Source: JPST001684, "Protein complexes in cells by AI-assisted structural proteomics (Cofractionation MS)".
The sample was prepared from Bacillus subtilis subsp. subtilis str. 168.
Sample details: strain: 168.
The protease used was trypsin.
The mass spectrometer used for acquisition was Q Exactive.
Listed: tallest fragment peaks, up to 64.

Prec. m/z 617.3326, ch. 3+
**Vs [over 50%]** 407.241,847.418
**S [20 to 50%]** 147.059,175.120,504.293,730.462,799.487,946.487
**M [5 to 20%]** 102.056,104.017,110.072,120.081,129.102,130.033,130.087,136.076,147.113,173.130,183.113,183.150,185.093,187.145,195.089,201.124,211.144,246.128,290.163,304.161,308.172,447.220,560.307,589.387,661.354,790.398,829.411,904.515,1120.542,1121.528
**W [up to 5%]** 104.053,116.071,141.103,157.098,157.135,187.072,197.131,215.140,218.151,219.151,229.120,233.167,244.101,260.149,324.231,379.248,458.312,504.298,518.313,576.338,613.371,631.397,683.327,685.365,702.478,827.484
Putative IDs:
- HGIVPIIC[+71.0371]VGETLE[+14.0157]ER | 40%
Observed mass: 1848.976 Da
Annotated peaks: 102.056 [imm(E)], 110.072 [imm(H)], 129.102 [internal-VG-CO], 157.098 [internal-VG], 175.120 [y_1+], 183.150 [internal-PI-CO], 187.072 [internal-GE], 187.145 [internal-TL-CO], 195.089 [b_2+], 197.131 [internal-VP], 211.144 [internal-PI], 215.140 [internal-TL], 290.163 [b_3-H2O+], 304.161 [y_2+], 308.172 [b_3+], 324.231 [internal-PII], 379.248 [a_4+], 407.241 [b_4+], 447.220 [y_3+], 504.293 [b_5+], 560.307 [y_4+], 661.354 [y_5+], 730.462 [b_7+], 790.398 [y_6+], 829.411 [y_7-H2O+], 847.418 [y_7+], 904.515 [b_8+], 946.487 [y_8+], 1120.542 [y_9+]